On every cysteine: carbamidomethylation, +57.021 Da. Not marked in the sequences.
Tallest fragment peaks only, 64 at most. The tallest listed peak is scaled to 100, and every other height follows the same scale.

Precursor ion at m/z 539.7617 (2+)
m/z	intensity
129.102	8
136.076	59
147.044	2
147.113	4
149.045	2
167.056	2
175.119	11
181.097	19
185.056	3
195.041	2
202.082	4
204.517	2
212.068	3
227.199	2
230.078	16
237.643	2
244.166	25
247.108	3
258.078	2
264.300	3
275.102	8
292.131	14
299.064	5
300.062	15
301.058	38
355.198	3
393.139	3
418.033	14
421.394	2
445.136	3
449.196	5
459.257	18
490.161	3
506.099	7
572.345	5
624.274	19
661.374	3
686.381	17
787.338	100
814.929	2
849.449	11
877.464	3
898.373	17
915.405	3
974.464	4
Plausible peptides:
1. DNYNISQPK (99%)
Formula: C46H71N13O17 | Calculated mass: 1077.5091 Da | Intensity explained: 36% | From protein: Cold shock domain-containing protein E1 (LOC113501721, A0A7E5WEA3) | Residues: 48-56 | Organism: Trichoplusia ni | Observed mass: 1077.509 Da | Order not shown by the fragments: D1-N2, S6-Q7
Peak assignments: 147.113 (y1) | 244.166 (y2) | 459.257 (y4) | 572.345 (y5) | 686.381 (y6) | 849.449 (y7) | 230.078 (b2) | 393.139 (b3) | 129.102 (y1-18) | 355.198 (y3-17) | 212.068 (b2-18) | 490.161 (b4-17) | 202.082 (a2) | 136.076 (immonium Y)

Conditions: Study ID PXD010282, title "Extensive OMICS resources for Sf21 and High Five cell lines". Organisms in this study: Spodoptera frugiperda and Trichoplusia ni. Experimental condition: strain: High Five; material: cells; extract: tryptic peptides, high pH reversed-phase prefractionated; method: MaxQuant Andromeda peak list, HCD FTMS. Enzyme: trypsin. Fragments with a clear isotope pattern were recalculated as singly charged ions.